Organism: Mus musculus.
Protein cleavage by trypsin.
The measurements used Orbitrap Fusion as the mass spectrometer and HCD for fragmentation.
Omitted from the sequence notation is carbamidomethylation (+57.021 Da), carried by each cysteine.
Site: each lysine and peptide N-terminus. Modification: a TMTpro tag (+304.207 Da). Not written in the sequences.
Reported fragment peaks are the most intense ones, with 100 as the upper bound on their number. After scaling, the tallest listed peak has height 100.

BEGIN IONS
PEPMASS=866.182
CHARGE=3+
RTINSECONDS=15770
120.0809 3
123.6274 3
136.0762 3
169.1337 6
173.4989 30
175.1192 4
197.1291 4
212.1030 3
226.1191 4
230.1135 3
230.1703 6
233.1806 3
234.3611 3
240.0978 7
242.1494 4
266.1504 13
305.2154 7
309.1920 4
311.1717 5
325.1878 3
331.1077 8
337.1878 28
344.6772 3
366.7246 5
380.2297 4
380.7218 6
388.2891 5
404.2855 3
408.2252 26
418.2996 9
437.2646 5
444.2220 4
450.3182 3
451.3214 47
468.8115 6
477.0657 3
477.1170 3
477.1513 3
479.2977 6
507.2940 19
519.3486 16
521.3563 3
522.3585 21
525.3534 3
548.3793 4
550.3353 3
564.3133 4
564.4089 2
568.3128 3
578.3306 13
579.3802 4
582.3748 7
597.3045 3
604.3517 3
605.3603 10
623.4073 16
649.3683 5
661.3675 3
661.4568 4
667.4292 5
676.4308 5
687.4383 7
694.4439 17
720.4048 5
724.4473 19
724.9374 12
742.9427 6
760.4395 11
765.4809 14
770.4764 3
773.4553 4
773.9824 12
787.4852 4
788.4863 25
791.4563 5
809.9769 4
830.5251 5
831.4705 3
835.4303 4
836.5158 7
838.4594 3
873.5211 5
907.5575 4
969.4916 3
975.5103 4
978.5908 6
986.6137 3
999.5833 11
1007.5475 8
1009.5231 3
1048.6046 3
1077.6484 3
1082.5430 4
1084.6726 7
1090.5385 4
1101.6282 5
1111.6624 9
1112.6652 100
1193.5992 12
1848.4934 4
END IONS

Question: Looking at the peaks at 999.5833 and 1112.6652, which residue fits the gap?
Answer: The distance between the peaks is 113.0819, which fits the residue mass of leucine or isoleucine (L/I), 113.0841.

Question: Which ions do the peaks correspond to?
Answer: 451.3214: y1 | 522.3585: y2 | 623.4073: y3 | 694.4439: y4 | 765.4809: y5 | 836.5158: y6 | 907.5575: y7 | 978.5908: y8 | 742.9427: y14++ | 418.2996: b1 | 519.3486: b2 | 687.4383: b4 | 788.4863: b5 | 999.5833: b8 | 1112.6652: b9 | 676.4308: y4-H2O | 770.4764: b5-H2O | 1084.6726: a9 | 212.1030: int. PGG | 242.1494: int. AAV | 266.1504: int. PPA | 311.1717: int. PAAA | 325.1878: int. PGGL | 337.1878: int. PPAA | 408.2252: int. PPAAA | 507.2940: int. PPAAAV | 305.2154: tag ion

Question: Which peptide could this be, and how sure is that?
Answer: LTPATPGGLPPAAAVAAAAATAK, probability 99%

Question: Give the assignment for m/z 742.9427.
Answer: m/z 742.9427, ion y14++, the last 14 residues (PPAAAVAAAAATAK), charge 2+.

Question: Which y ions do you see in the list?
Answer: y1, y2, y3, y4, y5, y6, y7, y8 and y14.

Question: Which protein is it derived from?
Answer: Poly(U)-binding-splicing factor PUF60 (Puf60, Q3UEB3), residues 315 to 337.